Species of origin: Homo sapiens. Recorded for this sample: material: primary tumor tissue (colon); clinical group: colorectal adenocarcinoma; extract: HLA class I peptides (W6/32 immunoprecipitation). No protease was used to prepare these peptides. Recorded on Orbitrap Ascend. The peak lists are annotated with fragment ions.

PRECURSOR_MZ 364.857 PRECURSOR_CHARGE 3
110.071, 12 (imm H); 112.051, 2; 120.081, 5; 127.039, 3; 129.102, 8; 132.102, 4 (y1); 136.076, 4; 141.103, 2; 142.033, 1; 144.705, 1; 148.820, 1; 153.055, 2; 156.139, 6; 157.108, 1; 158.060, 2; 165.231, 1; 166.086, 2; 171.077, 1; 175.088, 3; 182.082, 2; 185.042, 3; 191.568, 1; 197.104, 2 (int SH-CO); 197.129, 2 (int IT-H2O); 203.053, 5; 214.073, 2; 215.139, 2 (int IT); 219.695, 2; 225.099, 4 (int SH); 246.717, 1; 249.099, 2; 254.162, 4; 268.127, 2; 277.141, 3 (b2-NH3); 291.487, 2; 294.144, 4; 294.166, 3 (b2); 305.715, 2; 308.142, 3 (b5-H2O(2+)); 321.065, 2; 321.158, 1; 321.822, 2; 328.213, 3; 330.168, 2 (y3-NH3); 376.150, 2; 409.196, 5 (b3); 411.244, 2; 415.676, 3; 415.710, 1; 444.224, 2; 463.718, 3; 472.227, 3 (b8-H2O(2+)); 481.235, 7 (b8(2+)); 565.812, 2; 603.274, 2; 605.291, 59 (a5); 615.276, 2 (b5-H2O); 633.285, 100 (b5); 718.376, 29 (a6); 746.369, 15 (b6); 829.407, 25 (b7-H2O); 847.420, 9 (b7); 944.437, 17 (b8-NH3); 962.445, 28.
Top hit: HRDSHITNL
Estimated probability: 99%
Molecular formula: C45H73N17O15
Calculated monoisotopic mass: 1091.5472 Da
Backbone bonds with an ion: 6 of 8
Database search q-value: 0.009
Species: Homo sapiens
Residues whose order the peaks leave open: H1-R2, S4-H5